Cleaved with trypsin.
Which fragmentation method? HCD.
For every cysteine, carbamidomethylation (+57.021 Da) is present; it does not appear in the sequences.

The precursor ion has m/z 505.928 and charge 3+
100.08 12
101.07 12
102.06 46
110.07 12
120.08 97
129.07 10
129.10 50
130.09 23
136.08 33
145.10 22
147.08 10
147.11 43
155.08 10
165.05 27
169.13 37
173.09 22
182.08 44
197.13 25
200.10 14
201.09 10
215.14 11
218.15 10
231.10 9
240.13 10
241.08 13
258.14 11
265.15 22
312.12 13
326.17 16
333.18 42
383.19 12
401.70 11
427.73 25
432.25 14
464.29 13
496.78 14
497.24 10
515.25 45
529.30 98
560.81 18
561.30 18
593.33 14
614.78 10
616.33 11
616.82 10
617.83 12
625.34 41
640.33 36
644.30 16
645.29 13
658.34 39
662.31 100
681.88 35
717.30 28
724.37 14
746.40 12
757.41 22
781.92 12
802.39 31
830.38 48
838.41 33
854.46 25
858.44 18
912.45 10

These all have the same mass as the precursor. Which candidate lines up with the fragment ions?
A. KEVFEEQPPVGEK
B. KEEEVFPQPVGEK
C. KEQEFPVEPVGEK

Best fit: C
Matches (b and y ions) = 6 for A, 6 for B and 13 for C.

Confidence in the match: 99%
Marked peaks: [(662.31, "b5"), (529.30, "y5"), (120.08, "immonium F"), (129.10, "y1-H2O"), (102.06, "immonium E"), (515.25, "b4"), (147.11, "y1"), (333.18, "y3"), (658.34, "y6"), (169.13, "int PV-CO"), (640.33, "y6-H2O"), (197.13, "int PV"), (854.46, "y8"), (427.73, "y8 2+"), (130.09, "y1-NH3"), (757.41, "y7"), (265.15, "y5 2+"), (858.44, "b7"), (644.30, "b5-H2O"), (326.17, "int PVE"), (432.25, "y4"), (645.29, "b5-NH3"), (101.07, "immonium Q"), (383.19, "int EPVG"), (258.14, "b2"), (240.13, "b2-H2O"), (497.24, "b4-H2O")]